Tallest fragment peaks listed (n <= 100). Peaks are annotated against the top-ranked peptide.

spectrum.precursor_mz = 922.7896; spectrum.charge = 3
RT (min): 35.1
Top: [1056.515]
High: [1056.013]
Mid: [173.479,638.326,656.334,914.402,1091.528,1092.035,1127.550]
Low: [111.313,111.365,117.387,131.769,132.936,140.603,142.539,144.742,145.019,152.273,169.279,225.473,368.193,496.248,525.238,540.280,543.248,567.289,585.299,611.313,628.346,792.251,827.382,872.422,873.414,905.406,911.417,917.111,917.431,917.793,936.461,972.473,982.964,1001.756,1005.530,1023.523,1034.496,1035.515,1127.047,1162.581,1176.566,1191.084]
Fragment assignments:
1034.496 y9
1176.566 y11
872.422 y18(2+)
936.461 y20(2+)
1056.013 y23(2+)
1091.528 y24(2+)
1127.047 y25(2+)
1162.581 y26(2+)
1191.084 y27(2+)
585.299 b8
656.334 b9
1023.523 b14
368.193 b5-H2O
496.248 b7-H2O
567.289 b8-H2O
638.326 b9-H2O
1005.530 b14-H2O
917.111 parent-NH3(3+)
1056.515 y23(2+)+i
1092.035 y24(2+)+i
1127.550 y25(2+)+i
Proposed sequence: IGSGAGAAAPAAGAPAAAAGEAAAEETKEEAK (probable, 90%)
Error: +0.1 ppm; Share of listed intensity explained: 70%; Bond coverage: 9 of 31; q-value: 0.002; From protein: 60S acidic ribosomal protein Rpp1-1 (rpp1a, B6JXU8); Residues: 62-93; Protein's organism: Schizosaccharomyces japonicus; Neutral mass: 2765.347 Da; Residues the ladder does not order: I1-A5, P10-A12, G13-A14, P15-E21, A24-K32

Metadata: Sample species: Schizosaccharomyces japonicus. Sample details: material: vegetative cells; genotype: Pab2-TurboID fusion; treatment: bait: Pab2-TurboID proximity labeling; extract: streptavidin enrichment of biotinylated proteins. The sample was digested using trypsin. MS instrument: Orbitrap Fusion | fragmentation: HCD.